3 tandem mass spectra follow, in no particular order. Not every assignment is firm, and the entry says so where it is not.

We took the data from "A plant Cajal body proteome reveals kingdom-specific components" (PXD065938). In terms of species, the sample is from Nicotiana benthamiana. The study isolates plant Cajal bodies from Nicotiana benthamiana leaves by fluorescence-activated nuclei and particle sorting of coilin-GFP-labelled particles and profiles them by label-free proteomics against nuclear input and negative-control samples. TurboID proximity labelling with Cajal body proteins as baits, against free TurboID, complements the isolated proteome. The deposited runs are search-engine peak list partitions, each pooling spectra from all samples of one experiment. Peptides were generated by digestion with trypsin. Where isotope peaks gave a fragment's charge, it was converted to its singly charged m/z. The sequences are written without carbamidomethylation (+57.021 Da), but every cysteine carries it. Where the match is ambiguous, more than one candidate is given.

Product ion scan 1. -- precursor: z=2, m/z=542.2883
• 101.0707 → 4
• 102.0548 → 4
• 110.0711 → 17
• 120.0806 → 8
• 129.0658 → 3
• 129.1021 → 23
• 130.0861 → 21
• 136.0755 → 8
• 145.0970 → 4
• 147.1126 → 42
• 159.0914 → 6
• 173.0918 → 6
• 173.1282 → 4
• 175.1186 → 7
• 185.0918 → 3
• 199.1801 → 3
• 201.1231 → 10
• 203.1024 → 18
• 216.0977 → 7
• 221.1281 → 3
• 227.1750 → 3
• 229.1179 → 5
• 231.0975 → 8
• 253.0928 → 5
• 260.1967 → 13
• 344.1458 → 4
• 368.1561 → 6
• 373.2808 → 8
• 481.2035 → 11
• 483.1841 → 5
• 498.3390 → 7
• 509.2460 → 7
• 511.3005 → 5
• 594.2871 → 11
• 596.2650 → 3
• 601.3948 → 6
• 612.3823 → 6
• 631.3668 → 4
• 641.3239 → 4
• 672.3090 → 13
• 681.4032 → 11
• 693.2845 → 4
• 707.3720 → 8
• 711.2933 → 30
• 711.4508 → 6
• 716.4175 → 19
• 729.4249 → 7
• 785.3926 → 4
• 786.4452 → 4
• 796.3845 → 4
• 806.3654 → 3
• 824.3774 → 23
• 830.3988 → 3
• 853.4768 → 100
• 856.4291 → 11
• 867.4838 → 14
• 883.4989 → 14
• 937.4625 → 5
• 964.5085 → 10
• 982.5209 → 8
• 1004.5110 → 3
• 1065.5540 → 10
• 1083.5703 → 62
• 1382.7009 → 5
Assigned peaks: 853.4768 -> y7, 1083.5703 -> p, 147.1126 -> y1, 711.2933 -> b6, 129.1021 -> y1-H2O, 824.3774 -> b7, 130.0861 -> y1-NH3, 716.4175 -> y6, 203.1024 -> a2, 110.0711 -> imm H, 260.1967 -> y2, 481.2035 -> internal-HDLD, 201.1231 -> internal-DL-CO, 964.5085 -> y8-H2O, 231.0975 -> b2, 373.2808 -> y3, 982.5209 -> y8, 368.1561 -> b3, 601.3948 -> y5, 483.1841 -> b4, 937.4625 -> b8, 253.0928 -> internal-HD, 229.1179 -> internal-DL, 796.3845 -> a7, 693.2845 -> b6-H2O, 102.0548 -> imm E, 344.1458 -> internal-DLD, 806.3654 -> b7-H2O, 199.1801 -> internal-IL-CO, 596.2650 -> b5, 227.1750 -> internal-IL
Sequence: TEHDLDILK
Reliability: high
Runners-up: none
Modifications: none
Chemical formula: C47H78N12O17
Precursor error: +1.2 ppm
Backbone bonds with an ion: 8 of 8
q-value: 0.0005
Precursor neutral mass: 1082.562 Da
Order not shown by the fragments: none

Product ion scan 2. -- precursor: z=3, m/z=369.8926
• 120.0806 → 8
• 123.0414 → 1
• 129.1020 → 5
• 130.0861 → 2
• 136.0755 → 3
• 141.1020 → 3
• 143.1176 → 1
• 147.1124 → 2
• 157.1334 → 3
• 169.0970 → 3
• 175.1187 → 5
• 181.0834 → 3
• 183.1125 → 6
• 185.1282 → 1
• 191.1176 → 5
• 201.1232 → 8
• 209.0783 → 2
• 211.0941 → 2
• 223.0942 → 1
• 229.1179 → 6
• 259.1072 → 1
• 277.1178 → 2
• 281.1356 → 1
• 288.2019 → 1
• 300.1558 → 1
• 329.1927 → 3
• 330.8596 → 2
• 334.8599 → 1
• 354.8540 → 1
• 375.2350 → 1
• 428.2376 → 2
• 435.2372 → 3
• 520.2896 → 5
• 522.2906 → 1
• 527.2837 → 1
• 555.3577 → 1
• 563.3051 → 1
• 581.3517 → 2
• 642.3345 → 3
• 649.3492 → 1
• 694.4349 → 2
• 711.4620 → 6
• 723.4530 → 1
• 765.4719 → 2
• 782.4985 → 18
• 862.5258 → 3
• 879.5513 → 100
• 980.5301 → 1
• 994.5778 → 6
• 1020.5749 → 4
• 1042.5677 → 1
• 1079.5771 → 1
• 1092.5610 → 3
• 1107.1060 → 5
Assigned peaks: 879.5513 -> y8, 782.4985 -> y7, 201.1232 -> a2, 711.4620 -> y6, 994.5778 -> y9, 229.1179 -> b2, 175.1187 -> y1, 141.1020 -> internal-PA-CO, 862.5258 -> y8-NH3, 169.0970 -> internal-PA, 329.1927 -> y3, 157.1334 -> internal-AL-CO, 765.4719 -> y7-NH3, 694.4349 -> y6-NH3, 581.3517 -> y5-NH3, 185.1282 -> internal-AL
Sequence: IDPALLRPGR
Reliability: low
Runners-up: LDPALLRPGR (very low)
Precursor neutral mass: 1106.656 Da

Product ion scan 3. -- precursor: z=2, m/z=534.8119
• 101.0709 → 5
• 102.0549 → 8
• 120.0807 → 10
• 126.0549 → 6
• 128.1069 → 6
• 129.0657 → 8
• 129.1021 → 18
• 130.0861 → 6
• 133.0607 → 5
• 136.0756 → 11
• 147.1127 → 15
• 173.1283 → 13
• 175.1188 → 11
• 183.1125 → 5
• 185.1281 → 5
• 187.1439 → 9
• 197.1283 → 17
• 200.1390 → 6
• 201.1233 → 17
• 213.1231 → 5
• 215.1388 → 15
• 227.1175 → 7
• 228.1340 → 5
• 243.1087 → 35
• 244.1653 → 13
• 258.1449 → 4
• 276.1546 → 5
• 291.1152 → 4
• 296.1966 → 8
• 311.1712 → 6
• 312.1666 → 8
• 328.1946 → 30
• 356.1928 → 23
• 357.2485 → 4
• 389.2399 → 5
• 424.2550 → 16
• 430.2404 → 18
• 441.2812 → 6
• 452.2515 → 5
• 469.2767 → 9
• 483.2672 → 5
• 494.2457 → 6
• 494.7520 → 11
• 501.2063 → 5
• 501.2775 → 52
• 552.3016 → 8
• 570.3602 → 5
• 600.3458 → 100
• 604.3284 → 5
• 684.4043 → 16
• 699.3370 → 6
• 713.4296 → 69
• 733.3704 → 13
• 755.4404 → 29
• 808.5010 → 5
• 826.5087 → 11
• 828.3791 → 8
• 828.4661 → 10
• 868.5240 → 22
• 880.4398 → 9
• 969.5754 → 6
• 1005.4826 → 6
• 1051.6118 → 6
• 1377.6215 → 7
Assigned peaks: 600.3458 -> y6, 713.4296 -> y7, 501.2775 -> y5, 243.1087 -> b3, 356.1928 -> b4, 430.2404 -> y4, 826.5087 -> y8, 175.1188 -> y1, 469.2767 -> b5, 129.0657 -> b2, 312.1666 -> y3-NH3, 441.2812 -> a5, 200.1390 -> internal-NL-CO, 452.2515 -> b5-NH3, 101.0709 -> a2, 228.1340 -> internal-NL, 808.5010 -> y8-H2O, 483.2672 -> y5-H2O
Sequence: GANLLVATPGR
Reliability: high
Runners-up: none
Modifications: none
Chemical formula: C46H81N15O14
Precursor error: +0.5 ppm
Backbone bonds with an ion: 7 of 10
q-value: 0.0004
Precursor neutral mass: 1067.609 Da
Order not shown by the fragments: G1-A2, T8-G10